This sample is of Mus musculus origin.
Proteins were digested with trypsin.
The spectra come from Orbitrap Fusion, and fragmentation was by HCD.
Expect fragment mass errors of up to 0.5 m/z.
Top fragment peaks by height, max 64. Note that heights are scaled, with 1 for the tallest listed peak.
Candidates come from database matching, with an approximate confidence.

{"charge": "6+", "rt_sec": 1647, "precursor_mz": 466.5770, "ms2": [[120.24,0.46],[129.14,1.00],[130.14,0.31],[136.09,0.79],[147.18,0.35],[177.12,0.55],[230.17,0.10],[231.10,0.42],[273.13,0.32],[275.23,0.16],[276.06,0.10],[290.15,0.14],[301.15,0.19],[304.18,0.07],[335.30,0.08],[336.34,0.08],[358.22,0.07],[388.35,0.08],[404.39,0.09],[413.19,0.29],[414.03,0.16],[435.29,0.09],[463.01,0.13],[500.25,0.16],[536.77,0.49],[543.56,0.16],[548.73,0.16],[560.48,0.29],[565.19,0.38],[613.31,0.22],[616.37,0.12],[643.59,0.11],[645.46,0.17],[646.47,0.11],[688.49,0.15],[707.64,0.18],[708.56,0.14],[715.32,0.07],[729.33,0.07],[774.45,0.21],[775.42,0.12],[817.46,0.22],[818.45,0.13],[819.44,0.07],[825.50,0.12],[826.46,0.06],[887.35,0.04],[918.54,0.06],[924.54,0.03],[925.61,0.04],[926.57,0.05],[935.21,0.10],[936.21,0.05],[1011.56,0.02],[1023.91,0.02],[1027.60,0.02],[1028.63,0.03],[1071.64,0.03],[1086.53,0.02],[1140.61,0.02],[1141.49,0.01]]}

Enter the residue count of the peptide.
It has 24 residues.

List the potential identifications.
1. NGYGFINRNDTKEDVFVHQTAIKK, very high

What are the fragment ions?
120.24 [Imm-F] | 129.14 [y(1)-H2O] | 136.09 [Imm-Y] | 147.18 [y(1)] | 230.17 [y(4)^2] | 275.23 [y(2)] | 335.30 [b(3)] | 388.35 [y(3)] | 463.01 [y(8)^2] | 548.73 [y(14)^3] | 560.48 [y(5)] | 643.59 [y(11)^2] | 688.49 [y(6)] | 715.32 [y(18)^3] | 825.50 [y(7)] | 826.46 [y(7) isotope] | 924.54 [y(8)] | 1071.64 [y(9)]